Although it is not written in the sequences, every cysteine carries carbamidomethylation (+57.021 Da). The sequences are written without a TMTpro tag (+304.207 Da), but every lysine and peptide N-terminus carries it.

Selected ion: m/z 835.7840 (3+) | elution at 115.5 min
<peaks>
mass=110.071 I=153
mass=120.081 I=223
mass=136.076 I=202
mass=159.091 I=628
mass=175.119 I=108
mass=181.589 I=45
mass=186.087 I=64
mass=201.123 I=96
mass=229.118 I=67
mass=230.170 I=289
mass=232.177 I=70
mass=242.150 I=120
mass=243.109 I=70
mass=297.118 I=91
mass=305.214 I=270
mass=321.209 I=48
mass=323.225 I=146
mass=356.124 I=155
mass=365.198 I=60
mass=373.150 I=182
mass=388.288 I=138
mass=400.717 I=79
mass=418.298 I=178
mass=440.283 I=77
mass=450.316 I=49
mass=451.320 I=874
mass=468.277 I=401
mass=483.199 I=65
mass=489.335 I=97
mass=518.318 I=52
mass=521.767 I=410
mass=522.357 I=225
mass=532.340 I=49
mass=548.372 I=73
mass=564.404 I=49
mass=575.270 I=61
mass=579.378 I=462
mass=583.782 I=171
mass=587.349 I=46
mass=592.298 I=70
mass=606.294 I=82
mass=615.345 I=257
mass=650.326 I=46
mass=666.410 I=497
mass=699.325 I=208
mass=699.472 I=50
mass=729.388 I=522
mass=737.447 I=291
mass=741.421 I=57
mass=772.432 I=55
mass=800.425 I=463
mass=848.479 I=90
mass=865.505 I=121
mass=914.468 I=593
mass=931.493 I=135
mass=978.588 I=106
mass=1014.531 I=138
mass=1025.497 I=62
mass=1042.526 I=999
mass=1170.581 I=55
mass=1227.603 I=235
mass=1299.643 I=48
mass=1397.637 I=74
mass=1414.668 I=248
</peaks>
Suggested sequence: YFNANQWADILQASGAK (99%)
PTMs: only the fixed ones
Error: -0.3 ppm
Share of listed intensity explained: 71%
Bond coverage: 15 of 16
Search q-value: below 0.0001
Source protein: Plasma alpha-L-fucosidase (Fuca2, Q99KR8)
Position in protein: 105-121
Measured neutral mass: 2504.330 Da
Residues whose order the peaks leave open: W7-A8
Peak annotations:
ion	m/z
imm. F	120.08
imm. Y	136.08
imm. W	159.09
internal-NA	186.09
internal-DI-CO	201.12
internal-DI	229.12
internal-LQ	242.15
internal-NQ	243.11
cleaved tag	305.21
internal-WAD	373.15
a1	440.28
y1	451.32
b1	468.28
y2	522.36
y3	579.38
a2	587.35
b2	615.35
y4	666.41
b3	729.39
y5	737.45
a4	772.43
b4	800.43
y6-NH3	848.48
y6	865.51
b5	914.47
y7	978.59
a6	1014.53
b6-NH3	1025.50
b6	1042.53
b8	1299.64
b9-NH3	1397.64
b9	1414.67

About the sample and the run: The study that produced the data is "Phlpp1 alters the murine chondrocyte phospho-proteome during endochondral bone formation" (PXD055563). The sample was taken from Mus musculus. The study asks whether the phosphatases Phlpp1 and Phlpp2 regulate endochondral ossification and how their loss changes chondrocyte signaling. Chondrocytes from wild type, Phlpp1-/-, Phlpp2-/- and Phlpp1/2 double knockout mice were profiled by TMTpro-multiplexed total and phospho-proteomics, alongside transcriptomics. Conditions of this sample: material: chondrocytes; extract: total protein (unenriched); fraction: 06. Enzymatic digestion was performed using trypsin. Note that the instrument was Orbitrap Fusion Lumos.